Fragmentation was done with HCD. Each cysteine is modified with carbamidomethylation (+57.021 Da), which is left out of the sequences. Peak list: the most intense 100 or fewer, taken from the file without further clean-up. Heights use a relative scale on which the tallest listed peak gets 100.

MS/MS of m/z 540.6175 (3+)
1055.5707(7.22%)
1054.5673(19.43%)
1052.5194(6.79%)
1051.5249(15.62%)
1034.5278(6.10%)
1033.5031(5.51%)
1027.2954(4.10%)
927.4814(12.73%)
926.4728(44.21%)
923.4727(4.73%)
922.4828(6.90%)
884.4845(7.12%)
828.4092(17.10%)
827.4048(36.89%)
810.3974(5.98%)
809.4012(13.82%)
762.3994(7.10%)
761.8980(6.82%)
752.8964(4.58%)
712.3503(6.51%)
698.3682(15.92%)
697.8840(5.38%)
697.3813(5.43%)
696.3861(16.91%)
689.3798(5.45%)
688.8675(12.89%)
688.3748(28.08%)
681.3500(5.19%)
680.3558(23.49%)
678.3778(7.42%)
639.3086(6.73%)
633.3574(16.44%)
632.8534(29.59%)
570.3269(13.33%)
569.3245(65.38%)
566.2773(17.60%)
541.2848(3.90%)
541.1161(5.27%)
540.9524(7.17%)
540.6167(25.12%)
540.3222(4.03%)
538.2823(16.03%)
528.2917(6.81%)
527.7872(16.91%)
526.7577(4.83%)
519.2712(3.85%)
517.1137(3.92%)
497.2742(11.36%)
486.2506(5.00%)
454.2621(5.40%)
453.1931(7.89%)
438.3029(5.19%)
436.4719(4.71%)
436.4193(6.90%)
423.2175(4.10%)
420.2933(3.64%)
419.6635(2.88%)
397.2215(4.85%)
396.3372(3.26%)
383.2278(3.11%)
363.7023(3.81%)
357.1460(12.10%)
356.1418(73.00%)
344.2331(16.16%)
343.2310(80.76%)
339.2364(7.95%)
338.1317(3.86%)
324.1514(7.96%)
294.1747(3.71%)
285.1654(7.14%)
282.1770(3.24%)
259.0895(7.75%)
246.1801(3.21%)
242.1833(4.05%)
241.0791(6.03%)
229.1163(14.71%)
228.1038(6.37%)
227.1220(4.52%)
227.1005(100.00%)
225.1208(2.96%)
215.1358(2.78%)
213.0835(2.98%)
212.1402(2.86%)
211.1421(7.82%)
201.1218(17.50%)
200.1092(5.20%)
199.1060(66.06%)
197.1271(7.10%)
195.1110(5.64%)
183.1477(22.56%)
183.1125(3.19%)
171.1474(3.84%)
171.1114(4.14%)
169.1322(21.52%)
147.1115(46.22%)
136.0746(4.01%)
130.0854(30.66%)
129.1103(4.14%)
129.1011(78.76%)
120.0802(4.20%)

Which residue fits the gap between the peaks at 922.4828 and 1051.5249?
A gap of 129.0421 fits glutamate (E), residue mass 129.0426.

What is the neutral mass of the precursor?
Using (m/z − 1.00728) × 3, the mass is 1618.831 Da.

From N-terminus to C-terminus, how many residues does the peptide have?
Residue count: 14.

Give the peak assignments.
mz,ion
227.1005,b2
343.2310,y3
129.1011,y1-H2O
356.1418,b3
199.1060,a2
569.3245,y5
147.1115,y1
926.4728,y8
827.4048,y7
130.0854,y1-NH3
632.8534,y11++
688.3748,y12-H2O++
540.6167,parent+++
680.3558,y6-H2O
183.1477,internal PI-CO
169.1322,internal PV-CO
1054.5673,y9
566.2773,b5
201.1218,internal VE-CO
828.4092,y7 isotope
527.7872,y9++
696.3861,internal PIKVEE
633.3574,y11++ isotope
344.2331,y3 isotope
538.2823,a5
698.3682,y6
1051.5249,b9
229.1163,internal VE
809.4012,y7-H2O
570.3269,y5 isotope
688.8675,y12-NH3++
927.4814,y8 isotope
357.1460,b3 isotope
324.1514,internal PEP
339.2364,internal PIK
453.1931,b4
211.1421,internal PI
259.0895,internal EE
1055.5707,y9 isotope
540.9524,parent+++ isotope
285.1654,y5++
762.3994,y13++ isotope
197.1271,internal PV
922.4828,b8
761.8980,y13++
528.2917,y9++ isotope
1052.5194,b9 isotope
639.3086,b11++
228.1038,b2 isotope
241.0791,internal EE-H2O
810.3974,y7-H2O isotope
1033.5031,b9-H2O
454.2621,y4-H2O
200.1092,a2 isotope
438.3029,internal PIKV
486.2506,internal KVEE
397.2215,b7++
752.8964,y13-H2O++
423.2175,internal PEPV
242.1833,internal IK
541.2848,parent+++ 2nd isotope
338.1317,b3-H2O
519.2712,y9-NH3++
246.1801,y2

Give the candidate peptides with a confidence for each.
PEEPIKVEEPEPVK
Confidence: 0.99

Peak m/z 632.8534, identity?
The annotation at m/z 632.8534 is y11++, which stands for the last 11 residues (PIKVEEPEPVK), charge 2+.

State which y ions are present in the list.
y1, y2, y3, y5, y6, y7, y8, y9, y11 and y13.

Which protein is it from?
SKA complex subunit 1 (SKA1, Q96BD8), residues 112 to 125.

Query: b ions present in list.
b2, b3, b4, b5, b7, b8, b9 and b11.